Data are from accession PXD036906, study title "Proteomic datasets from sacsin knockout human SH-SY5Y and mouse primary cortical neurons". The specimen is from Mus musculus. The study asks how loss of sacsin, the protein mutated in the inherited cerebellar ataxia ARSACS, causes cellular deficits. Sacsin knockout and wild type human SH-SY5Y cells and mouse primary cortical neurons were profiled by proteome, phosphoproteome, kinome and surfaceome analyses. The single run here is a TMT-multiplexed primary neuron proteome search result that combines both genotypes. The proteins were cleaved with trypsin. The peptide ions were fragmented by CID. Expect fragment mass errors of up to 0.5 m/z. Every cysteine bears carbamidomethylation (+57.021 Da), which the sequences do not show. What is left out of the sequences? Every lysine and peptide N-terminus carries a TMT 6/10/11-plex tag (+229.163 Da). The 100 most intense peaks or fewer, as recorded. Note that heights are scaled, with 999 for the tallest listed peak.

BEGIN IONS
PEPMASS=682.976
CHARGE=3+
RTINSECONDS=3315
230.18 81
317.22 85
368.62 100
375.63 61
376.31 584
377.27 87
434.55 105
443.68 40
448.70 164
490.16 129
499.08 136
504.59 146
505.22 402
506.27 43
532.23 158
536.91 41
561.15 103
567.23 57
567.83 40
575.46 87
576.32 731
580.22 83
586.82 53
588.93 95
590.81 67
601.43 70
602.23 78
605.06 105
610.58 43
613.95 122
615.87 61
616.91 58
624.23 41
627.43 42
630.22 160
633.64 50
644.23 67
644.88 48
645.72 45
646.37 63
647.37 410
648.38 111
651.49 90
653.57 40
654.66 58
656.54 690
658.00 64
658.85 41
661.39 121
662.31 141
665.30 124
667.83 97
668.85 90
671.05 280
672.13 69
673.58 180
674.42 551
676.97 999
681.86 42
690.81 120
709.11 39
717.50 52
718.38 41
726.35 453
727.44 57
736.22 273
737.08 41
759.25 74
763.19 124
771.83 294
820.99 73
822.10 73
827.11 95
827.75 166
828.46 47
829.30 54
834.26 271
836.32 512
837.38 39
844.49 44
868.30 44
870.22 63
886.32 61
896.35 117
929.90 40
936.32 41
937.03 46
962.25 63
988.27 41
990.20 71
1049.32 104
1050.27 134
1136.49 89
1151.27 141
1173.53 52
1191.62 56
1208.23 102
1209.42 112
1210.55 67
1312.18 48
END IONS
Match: EGEEFDNTCCAEK
ID confidence: high, 99%
Molecular formula: C78[13C]8H133N19[15N]2O32S2
Calculated mass: 2045.9076 Da
Bond coverage: 8 of 12
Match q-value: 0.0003
Source protein: Potassium voltage-gated channel subfamily B member 1 (Kcnb1, Q03717)
Position in protein: 159-171
Observed mass: 2045.906 Da
Stretches of unproven order: E1-E4, C10-A11
Ion assignments: y4²⁺ at 368.62, y1 at 376.31, y1 isotope at 377.27, y5²⁺ at 448.70, y6-H2O²⁺ at 490.16, y6²⁺ at 499.08, y2 at 505.22, y2 isotope at 506.27, y3 or b8²⁺ at 576.32, y8²⁺ at 613.95, b9-H2O²⁺ at 647.37, b9²⁺ at 656.54, b4 at 674.42, parent-H2O³⁺ at 676.97, y4 or b10²⁺ at 736.22, b11²⁺ at 771.83, b12²⁺ at 836.32, y5 at 896.35, b6 at 936.32, b7 at 1050.27, b8 at 1151.27, y8-NH3 at 1209.42, y8-NH3 isotope at 1210.55